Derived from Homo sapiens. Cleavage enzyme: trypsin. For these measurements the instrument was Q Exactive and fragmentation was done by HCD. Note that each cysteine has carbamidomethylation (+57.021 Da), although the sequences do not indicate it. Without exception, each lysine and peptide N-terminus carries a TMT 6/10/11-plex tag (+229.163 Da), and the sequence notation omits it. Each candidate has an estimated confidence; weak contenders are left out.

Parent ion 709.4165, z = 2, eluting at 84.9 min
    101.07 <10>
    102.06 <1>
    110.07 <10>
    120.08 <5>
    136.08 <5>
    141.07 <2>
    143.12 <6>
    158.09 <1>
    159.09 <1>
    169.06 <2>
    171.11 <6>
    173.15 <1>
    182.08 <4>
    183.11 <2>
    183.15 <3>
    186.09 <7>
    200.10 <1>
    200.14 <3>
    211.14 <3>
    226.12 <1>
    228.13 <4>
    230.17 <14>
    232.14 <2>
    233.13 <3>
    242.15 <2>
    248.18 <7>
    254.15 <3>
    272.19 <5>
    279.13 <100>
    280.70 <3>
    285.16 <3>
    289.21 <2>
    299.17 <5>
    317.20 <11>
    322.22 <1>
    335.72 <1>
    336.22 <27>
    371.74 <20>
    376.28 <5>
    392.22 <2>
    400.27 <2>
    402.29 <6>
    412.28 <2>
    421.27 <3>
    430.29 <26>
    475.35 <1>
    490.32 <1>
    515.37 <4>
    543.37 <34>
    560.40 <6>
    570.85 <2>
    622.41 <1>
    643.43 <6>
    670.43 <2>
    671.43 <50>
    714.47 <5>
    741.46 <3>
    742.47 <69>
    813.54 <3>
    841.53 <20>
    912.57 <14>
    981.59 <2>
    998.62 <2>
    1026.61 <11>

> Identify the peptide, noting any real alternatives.
SLLQAVANLPY
Chance of being right: 0.99

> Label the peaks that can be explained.
101.07: Imm-Q
136.08: Imm-Y
143.12: internal-AV-CO
158.09: internal-AN-CO
171.11: internal-AV
182.08: y1
183.15: internal-LP-CO
186.09: internal-AN
200.10: internal-QA
200.14: internal-NL-CO
211.14: internal-LP
228.13: internal-NL
230.17: tag ion
242.15: internal-LQ
279.13: y2
285.16: internal-VAN
289.21: a1
299.17: internal-QAV
317.20: b1
392.22: y3
402.29: a2
412.28: b2-H2O
430.29: b2
515.37: a3
543.37: b3
643.43: a4
671.43: b4
714.47: a5
742.47: b5
813.54: a6
841.53: b6
912.57: b7
998.62: a8
1026.61: b8

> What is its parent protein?
Collagen alpha-1(XII) chain (COL12A1, Q99715), residues 1261 to 1271.

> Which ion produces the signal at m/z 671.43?
m/z 671.43 corresponds to b4, i.e. the first 4 residues (SLLQ), charge 1+.

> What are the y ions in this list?
y1, y2 and y3.